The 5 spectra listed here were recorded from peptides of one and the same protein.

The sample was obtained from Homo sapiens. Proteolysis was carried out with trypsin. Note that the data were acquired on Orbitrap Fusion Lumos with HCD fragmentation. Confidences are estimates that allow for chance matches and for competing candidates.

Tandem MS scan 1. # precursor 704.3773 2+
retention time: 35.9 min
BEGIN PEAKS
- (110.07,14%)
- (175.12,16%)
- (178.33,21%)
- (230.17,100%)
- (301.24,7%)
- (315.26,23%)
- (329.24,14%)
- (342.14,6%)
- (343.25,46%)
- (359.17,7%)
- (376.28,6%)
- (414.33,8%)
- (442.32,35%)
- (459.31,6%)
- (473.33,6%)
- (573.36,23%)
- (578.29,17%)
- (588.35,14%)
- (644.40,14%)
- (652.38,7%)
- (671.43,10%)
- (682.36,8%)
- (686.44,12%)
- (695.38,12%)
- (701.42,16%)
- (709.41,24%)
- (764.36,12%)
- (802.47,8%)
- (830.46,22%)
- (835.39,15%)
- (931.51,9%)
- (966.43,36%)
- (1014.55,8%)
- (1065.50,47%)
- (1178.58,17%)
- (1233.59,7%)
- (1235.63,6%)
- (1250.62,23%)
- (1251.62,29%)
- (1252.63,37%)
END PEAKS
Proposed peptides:
* [TMT6plex]-LVMAGETTNSR, probability 0.99
Ion assignments:
BEGIN PEAKS
- (110.07,14%) (?)
- (175.12,16%) (y1)
- (178.33,21%) (?)
- (230.17,100%) (whole tag)
- (301.24,7%) (?)
- (315.26,23%) (a1)
- (329.24,14%) (?)
- (342.14,6%) (?)
- (343.25,46%) (b1)
- (359.17,7%) (y3-17)
- (376.28,6%) (?)
- (414.33,8%) (a2)
- (442.32,35%) (b2)
- (459.31,6%) (?)
- (473.33,6%) (?)
- (573.36,23%) (b3)
- (578.29,17%) (y5)
- (588.35,14%) (?)
- (644.40,14%) (b4)
- (652.38,7%) (?)
- (671.43,10%) (?)
- (682.36,8%) (?)
- (686.44,12%) (?)
- (695.38,12%) (?)
- (701.42,16%) (b5)
- (709.41,24%) (?)
- (764.36,12%) (y7)
- (802.47,8%) (a6)
- (830.46,22%) (b6)
- (835.39,15%) (y8)
- (931.51,9%) (b7)
- (966.43,36%) (y9)
- (1014.55,8%) (b8-18)
- (1065.50,47%) (y10)
- (1178.58,17%) (?)
- (1233.59,7%) (?)
- (1235.63,6%) (?)
- (1250.62,23%) (?)
- (1251.62,29%) (?)
- (1252.63,37%) (?)
END PEAKS

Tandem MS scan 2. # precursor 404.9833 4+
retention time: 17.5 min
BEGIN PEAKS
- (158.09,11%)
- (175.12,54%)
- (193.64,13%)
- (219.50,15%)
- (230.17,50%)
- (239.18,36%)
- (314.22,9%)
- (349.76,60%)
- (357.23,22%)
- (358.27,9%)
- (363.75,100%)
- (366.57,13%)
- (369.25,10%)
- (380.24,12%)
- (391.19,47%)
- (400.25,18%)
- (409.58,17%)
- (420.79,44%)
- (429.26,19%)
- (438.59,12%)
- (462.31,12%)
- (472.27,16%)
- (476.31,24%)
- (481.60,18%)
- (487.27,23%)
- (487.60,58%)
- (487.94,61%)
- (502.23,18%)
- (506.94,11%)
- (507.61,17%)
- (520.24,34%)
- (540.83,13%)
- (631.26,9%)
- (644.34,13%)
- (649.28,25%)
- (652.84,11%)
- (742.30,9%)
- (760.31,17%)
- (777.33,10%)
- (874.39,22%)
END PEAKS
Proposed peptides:
* [TMT6plex]-RK[TMT6plex]PQEESER, probability 0.99
Ion assignments:
BEGIN PEAKS
- (158.09,11%) (y1-17)
- (175.12,54%) (y1)
- (193.64,13%) (b1^2+)
- (219.50,15%) (?)
- (230.17,50%) (whole tag)
- (239.18,36%) (?)
- (314.22,9%) (?)
- (349.76,60%) (?)
- (357.23,22%) (?)
- (358.27,9%) (?)
- (363.75,100%) (b2-17^2+)
- (366.57,13%) (b5^3+)
- (369.25,10%) (?)
- (380.24,12%) (?)
- (391.19,47%) (y3)
- (400.25,18%) (?)
- (409.58,17%) (b6^3+)
- (420.79,44%) (b3^2+)
- (429.26,19%) (?)
- (438.59,12%) (b7^3+)
- (462.31,12%) (?)
- (472.27,16%) (?)
- (476.31,24%) (b4-17^2+)
- (481.60,18%) (b8^3+)
- (487.27,23%) (?)
- (487.60,58%) (?)
- (487.94,61%) (?)
- (502.23,18%) (y4-18)
- (506.94,11%) (?)
- (507.61,17%) (?)
- (520.24,34%) (y4)
- (540.83,13%) (b5-17^2+)
- (631.26,9%) (y5-18)
- (644.34,13%) (?)
- (649.28,25%) (y5)
- (652.84,11%) (?)
- (742.30,9%) (?)
- (760.31,17%) (y6-17)
- (777.33,10%) (y6)
- (874.39,22%) (y7)
END PEAKS

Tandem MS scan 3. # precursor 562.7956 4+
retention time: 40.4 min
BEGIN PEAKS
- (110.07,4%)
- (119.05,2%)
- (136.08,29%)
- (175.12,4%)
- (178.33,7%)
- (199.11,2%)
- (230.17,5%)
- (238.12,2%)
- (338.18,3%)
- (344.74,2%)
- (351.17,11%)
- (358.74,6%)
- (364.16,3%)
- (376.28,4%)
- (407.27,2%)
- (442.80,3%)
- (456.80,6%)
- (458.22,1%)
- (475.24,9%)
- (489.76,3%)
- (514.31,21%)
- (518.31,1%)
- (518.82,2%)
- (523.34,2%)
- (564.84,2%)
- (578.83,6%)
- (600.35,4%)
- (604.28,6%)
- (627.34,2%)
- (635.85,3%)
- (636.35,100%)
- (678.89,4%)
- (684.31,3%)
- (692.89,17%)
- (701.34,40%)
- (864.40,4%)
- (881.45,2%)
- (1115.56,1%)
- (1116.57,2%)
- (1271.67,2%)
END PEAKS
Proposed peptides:
* [TMT6plex]-K[TMT6plex]EPVDEDLYPEHYR, probability 0.99
Ion assignments:
BEGIN PEAKS
- (110.07,4%) (imm(H))
- (119.05,2%) (?)
- (136.08,29%) (imm(Y))
- (175.12,4%) (y1)
- (178.33,7%) (?)
- (199.11,2%) (?)
- (230.17,5%) (whole tag)
- (238.12,2%) (y3^2+)
- (338.18,3%) (y2)
- (344.74,2%) (?)
- (351.17,11%) (y5^2+)
- (358.74,6%) (b2^2+)
- (364.16,3%) (PEH internal)
- (376.28,4%) (?)
- (407.27,2%) (b3^2+)
- (442.80,3%) (?)
- (456.80,6%) (b4^2+)
- (458.22,1%) (y3-17)
- (475.24,9%) (y3)
- (489.76,3%) (?)
- (514.31,21%) (b5^2+)
- (518.31,1%) (?)
- (518.82,2%) (?)
- (523.34,2%) (?)
- (564.84,2%) (?)
- (578.83,6%) (b6^2+)
- (600.35,4%) (?)
- (604.28,6%) (y4)
- (627.34,2%) (b7-18^2+)
- (635.85,3%) (?)
- (636.35,100%) (b7^2+)
- (678.89,4%) (?)
- (684.31,3%) (y5-17)
- (692.89,17%) (b8^2+)
- (701.34,40%) (y5)
- (864.40,4%) (y6)
- (881.45,2%) (?)
- (1115.56,1%) (?)
- (1116.57,2%) (?)
- (1271.67,2%) (?)
END PEAKS

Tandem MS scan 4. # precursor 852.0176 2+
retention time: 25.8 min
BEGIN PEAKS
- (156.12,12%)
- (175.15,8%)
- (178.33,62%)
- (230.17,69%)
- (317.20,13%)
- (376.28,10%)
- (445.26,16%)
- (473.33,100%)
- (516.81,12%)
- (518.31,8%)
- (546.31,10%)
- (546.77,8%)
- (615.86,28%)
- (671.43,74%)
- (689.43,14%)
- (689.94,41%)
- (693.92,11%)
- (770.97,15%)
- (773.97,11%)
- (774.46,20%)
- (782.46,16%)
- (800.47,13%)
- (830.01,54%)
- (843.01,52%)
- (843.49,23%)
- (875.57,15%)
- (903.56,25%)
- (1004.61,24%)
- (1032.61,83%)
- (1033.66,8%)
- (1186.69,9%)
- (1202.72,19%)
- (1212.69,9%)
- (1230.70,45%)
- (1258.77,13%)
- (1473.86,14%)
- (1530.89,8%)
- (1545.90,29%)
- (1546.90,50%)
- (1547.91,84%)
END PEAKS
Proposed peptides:
* [TMT6plex]-SQTK[TMT6plex]EPTPK[TMT6plex], probability 0.99
Ion assignments:
BEGIN PEAKS
- (156.12,12%) (?)
- (175.15,8%) (?)
- (178.33,62%) (?)
- (230.17,69%) (whole tag)
- (317.20,13%) (b1)
- (376.28,10%) (y1)
- (445.26,16%) (b2)
- (473.33,100%) (y2)
- (516.81,12%) (b5^2+)
- (518.31,8%) (a3)
- (546.31,10%) (b3)
- (546.77,8%) (?)
- (615.86,28%) (b7^2+)
- (671.43,74%) (y4)
- (689.43,14%) (?)
- (689.94,41%) (?)
- (693.92,11%) (y8^2+)
- (770.97,15%) (?)
- (773.97,11%) (?)
- (774.46,20%) (?)
- (782.46,16%) (y5-18)
- (800.47,13%) (y5)
- (830.01,54%) (?)
- (843.01,52%) (parent-18^2+)
- (843.49,23%) (?)
- (875.57,15%) (a4)
- (903.56,25%) (b4)
- (1004.61,24%) (a5)
- (1032.61,83%) (b5)
- (1033.66,8%) (?)
- (1186.69,9%) (?)
- (1202.72,19%) (a7)
- (1212.69,9%) (b7-18)
- (1230.70,45%) (b7)
- (1258.77,13%) (y7)
- (1473.86,14%) (?)
- (1530.89,8%) (?)
- (1545.90,29%) (?)
- (1546.90,50%) (?)
- (1547.91,84%) (?)
END PEAKS

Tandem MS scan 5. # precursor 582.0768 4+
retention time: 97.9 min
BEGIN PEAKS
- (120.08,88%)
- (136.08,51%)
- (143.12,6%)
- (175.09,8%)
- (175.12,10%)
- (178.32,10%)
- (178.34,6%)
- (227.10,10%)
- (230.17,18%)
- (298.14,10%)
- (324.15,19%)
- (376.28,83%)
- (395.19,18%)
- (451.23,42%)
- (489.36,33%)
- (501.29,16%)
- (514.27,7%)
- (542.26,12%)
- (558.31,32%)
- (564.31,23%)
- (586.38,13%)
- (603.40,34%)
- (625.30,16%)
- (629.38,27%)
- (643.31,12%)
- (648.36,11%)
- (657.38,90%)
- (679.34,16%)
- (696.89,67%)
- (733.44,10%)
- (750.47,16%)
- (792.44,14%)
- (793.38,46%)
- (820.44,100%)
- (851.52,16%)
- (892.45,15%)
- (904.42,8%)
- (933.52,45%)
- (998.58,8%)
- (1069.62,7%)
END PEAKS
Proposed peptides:
* [TMT6plex]-VGDGVYLPPEAFTFNIK[TMT6plex], probability 0.99
Ion assignments:
BEGIN PEAKS
- (120.08,88%) (imm(F))
- (136.08,51%) (imm(Y))
- (143.12,6%) (?)
- (175.09,8%) (?)
- (175.12,10%) (?)
- (178.32,10%) (?)
- (178.34,6%) (?)
- (227.10,10%) (PE internal)
- (230.17,18%) (whole tag)
- (298.14,10%) (PEA internal)
- (324.15,19%) (PPE internal)
- (376.28,83%) (y1)
- (395.19,18%) (PPEA internal)
- (451.23,42%) (?)
- (489.36,33%) (y2)
- (501.29,16%) (b3)
- (514.27,7%) (?)
- (542.26,12%) (PPEAF internal)
- (558.31,32%) (b4)
- (564.31,23%) (?)
- (586.38,13%) (y3-17)
- (603.40,34%) (y3)
- (625.30,16%) (?)
- (629.38,27%) (a5)
- (643.31,12%) (PPEAFT internal)
- (648.36,11%) (y9^2+)
- (657.38,90%) (b5)
- (679.34,16%) (?)
- (696.89,67%) (y10^2+)
- (733.44,10%) (y4-17)
- (750.47,16%) (y4)
- (792.44,14%) (a6)
- (793.38,46%) (?)
- (820.44,100%) (b6)
- (851.52,16%) (y5)
- (892.45,15%) (?)
- (904.42,8%) (?)
- (933.52,45%) (b7)
- (998.58,8%) (y6)
- (1069.62,7%) (y7)
END PEAKS

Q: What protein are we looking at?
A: DNA (cytosine-5)-methyltransferase 1 (DNMT1, P26358).